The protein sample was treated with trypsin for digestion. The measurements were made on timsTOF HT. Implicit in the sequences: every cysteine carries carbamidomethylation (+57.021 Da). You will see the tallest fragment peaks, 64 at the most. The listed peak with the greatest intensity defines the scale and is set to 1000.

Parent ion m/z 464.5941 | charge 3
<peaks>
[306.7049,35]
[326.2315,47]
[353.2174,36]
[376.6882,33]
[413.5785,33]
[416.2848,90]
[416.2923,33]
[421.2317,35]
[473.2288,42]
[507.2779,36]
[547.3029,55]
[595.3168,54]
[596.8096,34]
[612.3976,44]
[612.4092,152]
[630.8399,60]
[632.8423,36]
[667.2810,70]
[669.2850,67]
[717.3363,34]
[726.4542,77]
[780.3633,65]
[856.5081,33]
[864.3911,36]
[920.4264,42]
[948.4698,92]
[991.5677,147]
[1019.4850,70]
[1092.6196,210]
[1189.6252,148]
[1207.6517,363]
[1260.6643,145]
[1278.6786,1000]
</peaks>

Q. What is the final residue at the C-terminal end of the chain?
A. K (lysine).

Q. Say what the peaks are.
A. {"y(12)+": 1278.6786, "y(11)+": 1207.6517, "y(10)+": 1092.6196, "y(6)+": 612.4092, "y(11)-H2O+": 1189.6252, "y(9)+": 991.5677, "y(12)-H2O+": 1260.6643, "y(4)+": 416.2848, "y(7)+": 726.4542, "b(7)+": 780.3633, "y(12)-H2O++": 630.8399, "y(11)-H2O++": 595.3168, "PVGV internal": 353.2174, "y(6)++": 306.7049}

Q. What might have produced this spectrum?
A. LADTHQNPVGVLK, near certain, 99%

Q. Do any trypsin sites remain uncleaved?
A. None.

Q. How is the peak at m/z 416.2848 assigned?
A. At m/z 416.2848: y(4)+, corresponding to the last 4 residues (GVLK), charge 1+.